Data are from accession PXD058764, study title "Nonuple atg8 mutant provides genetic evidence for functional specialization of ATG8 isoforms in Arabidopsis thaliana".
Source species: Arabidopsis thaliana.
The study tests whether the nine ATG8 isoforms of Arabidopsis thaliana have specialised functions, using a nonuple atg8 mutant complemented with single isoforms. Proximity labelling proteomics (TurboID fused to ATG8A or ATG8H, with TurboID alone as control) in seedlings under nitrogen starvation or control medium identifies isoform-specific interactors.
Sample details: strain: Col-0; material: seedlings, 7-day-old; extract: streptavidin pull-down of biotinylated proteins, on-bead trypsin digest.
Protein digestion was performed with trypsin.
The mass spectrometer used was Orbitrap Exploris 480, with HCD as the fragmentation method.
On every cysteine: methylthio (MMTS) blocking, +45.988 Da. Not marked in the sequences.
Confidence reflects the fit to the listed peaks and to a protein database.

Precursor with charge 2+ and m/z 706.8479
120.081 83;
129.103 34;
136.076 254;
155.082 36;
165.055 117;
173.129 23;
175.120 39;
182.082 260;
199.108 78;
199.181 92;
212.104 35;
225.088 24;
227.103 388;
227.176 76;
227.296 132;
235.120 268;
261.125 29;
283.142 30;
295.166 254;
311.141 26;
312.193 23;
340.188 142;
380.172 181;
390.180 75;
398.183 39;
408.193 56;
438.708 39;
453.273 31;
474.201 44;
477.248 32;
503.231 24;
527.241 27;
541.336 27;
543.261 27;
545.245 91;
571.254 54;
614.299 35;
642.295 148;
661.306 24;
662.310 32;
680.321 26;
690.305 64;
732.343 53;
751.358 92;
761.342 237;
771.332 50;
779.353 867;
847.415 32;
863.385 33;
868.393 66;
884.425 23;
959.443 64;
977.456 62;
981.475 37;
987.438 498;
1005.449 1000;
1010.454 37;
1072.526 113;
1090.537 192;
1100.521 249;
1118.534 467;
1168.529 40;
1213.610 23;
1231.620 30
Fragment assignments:
1005.449: b8
779.353: b6
987.438: b8-H2O
1118.534: b9
227.103: internal PE
235.120: b2
182.082: y1
136.076: immonium Y
295.166: y2
1100.521: b9-H2O
761.342: b6-H2O
1090.537: a9
380.172: b3-H2O
642.295: internal PYFYA
340.188: internal PEL
199.181: internal LL-CO
751.358: a6
120.081: immonium F
199.108: internal PE-CO
227.176: internal LL
390.180: b6²⁺
690.305: b5-H2O
977.456: a8
408.193: internal PYF
571.254: internal PYFY
474.201: internal YFY
438.708: b7²⁺
398.183: b3
453.273: internal PELL
1231.620: b10
261.125: internal PY
527.241: b4-H2O
311.141: internal YF
503.231: b8²⁺
1213.610: b10-H2O
Rank 1: HPYFYAPELLY
Match confidence: almost certain
Not ruled out: none found
Modified residues: none
Calculated mass: 1411.6812 Da
Bond coverage: 7 of 10
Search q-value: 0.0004
Protein match: Albumin (ALB, P02769)
Protein positions: 169-179
Taxon: Bos taurus
Cleavage: one end was not made by the enzyme
Order not shown by the fragments: H1-P2, F4-A6